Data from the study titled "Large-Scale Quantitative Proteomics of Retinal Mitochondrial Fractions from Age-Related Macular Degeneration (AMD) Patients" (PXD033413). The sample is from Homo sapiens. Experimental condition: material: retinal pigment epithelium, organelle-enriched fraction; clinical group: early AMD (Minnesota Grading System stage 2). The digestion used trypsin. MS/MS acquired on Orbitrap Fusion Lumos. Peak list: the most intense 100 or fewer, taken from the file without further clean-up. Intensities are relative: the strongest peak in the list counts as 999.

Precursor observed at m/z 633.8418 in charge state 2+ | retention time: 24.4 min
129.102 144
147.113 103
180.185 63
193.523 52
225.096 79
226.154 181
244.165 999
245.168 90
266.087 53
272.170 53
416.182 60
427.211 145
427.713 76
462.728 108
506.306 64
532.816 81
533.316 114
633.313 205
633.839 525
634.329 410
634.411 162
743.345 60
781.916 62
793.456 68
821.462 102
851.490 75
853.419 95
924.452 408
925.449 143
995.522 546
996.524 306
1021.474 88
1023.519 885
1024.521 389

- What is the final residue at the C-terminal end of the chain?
  Lysine, written K.

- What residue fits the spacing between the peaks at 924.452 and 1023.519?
  The gap is 99.067, which matches valine (V), residue mass 99.068.

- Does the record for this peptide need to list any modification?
  Yes, it has deamidation on N2.

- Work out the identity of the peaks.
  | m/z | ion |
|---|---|
| 147.11 | y1 +K |
| 244.17 | y2 +P |
| 851.49 | y9 |
| 532.82 | y11²⁺ +GR |
| 416.18 | b4 |
| 853.42 | b9 |
| 427.21 | b9²⁺ |
| 924.45 | b10 +A |
| 462.73 | b10²⁺ |
| 1023.52 | b11 +V |
| 129.10 | y1-H2O |
| 226.15 | y2-H2O |
| 995.52 | a11 |
| 633.84 | parent²⁺ |
| 245.17 | y2 iso1 |
| 427.71 | b9²⁺ iso1 |
| 925.45 | b10 iso1 |
| 996.52 | a11 iso1 |
| 1024.52 | b11 iso1 |

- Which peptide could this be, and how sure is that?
  SN(deam)GRPPTAAAVPK, probability 95%

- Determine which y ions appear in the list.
  y1, y2, y9 and y11.

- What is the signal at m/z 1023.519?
  Identity of m/z 1023.519: b11 - the first 11 residues (SNGRPPTAAAV), charge 1+.

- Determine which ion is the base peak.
  You are looking at y2 at m/z 244.165, which corresponds to the last 2 residues (PK), charge 1+.

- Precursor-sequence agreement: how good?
  The theoretical value, m/z 633.8437, yields a relative error of -3.0 ppm.